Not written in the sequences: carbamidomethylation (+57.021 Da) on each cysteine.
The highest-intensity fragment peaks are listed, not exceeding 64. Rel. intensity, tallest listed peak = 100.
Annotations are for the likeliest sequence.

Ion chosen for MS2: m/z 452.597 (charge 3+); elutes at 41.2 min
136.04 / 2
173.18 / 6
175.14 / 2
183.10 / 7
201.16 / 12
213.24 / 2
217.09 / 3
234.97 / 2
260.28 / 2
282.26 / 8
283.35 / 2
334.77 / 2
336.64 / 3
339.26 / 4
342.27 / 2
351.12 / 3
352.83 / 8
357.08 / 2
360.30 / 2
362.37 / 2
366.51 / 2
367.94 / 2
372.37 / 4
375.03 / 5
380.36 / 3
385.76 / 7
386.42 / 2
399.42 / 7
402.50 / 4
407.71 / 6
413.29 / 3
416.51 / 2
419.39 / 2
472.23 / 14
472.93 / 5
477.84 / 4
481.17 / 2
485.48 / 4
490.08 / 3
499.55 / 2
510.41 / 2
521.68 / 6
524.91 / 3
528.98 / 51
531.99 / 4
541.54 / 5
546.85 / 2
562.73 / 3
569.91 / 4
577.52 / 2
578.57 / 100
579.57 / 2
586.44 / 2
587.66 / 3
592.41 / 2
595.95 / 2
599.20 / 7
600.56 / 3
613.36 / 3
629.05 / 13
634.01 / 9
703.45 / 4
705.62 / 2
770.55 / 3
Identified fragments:
mz,ion
175.14,y1 +R
472.23,y9(2+)
528.98,y10(2+) +L
578.57,y11(2+) +V
629.05,y12(2+) +T
201.16,b2 +VT
413.29,b4 +VL
613.36,b6 +EA
173.18,a2
Candidate sequences:
1) VTVLEAANRIGGR: 0.99
Monoisotopic mass: 1354.7681 Da
Cleavages seen: 6 of 12
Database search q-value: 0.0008
Source protein: Amine oxidase (IL4I1, A0A8D0TQD1)
Order not shown by the fragments: E5-A6, A7-G12

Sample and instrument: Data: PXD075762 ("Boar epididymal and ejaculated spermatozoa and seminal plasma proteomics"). The sample was prepared from Sus scrofa domesticus. The sample: strain: Pietrain; material: epididymal spermatozoa; health: mature fertile; fraction: gel band 18; extract: SDS extraction, SDS-PAGE in-gel tryptic digest. Protease used: trypsin. For these measurements the instrument was LTQ Orbitrap Velos and fragmentation was done by CID. MS2 resolution: low (0.5 m/z tolerance).